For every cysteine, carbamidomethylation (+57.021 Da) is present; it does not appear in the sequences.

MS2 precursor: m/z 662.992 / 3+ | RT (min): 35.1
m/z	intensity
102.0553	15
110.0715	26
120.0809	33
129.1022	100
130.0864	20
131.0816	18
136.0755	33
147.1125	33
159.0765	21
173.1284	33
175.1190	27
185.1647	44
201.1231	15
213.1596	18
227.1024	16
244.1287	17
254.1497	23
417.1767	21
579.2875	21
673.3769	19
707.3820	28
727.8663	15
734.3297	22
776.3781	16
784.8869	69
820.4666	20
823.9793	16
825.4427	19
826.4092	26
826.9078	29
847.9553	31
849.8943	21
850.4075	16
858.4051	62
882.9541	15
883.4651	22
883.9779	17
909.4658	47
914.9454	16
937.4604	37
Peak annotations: 147.1125 [y1]; 579.2875 [y4]; 707.3820 [y5]; 820.4666 [y6]; 727.8663 [y11++]; 784.8869 [y12++]; 858.4051 [y13++]; 914.9454 [y14++]; 159.0765 [b2]; 129.1022 [y1-H2O]; 130.0864 [y1-NH3]; 776.3781 [y12-NH3++]; 826.4092 [y13-CH4SO++]; 849.8943 [y13-NH3++]; 882.9541 [y14-CH4SO++]; 254.1497 [b3-H2O]; 131.0816 [a2]; 102.0553 [immonium E]; 120.0809 [immonium F]; 826.9078 [y13-CH4SO++ iso1]
Putative IDs:
  ASLM[Oxidation]NDDFEKIKNW[Trp->Kynurenin]QK: highly likely
Monoisotopic mass: 1985.9517 Da; Matched intensity: 55%; Measured neutral mass: 1985.954 Da; Residues the ladder does not order: A1-S2, D6-K10, N13-Q15

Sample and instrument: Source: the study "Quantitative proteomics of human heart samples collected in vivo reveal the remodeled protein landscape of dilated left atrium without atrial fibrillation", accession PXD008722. organism=Homo sapiens. Sample details: material: right atrium biopsy; clinical group: mitral valve regurgitation; fraction: 11. The digest was prepared with trypsin. Mass spectrometer Q Exactive, fragmentation HCD.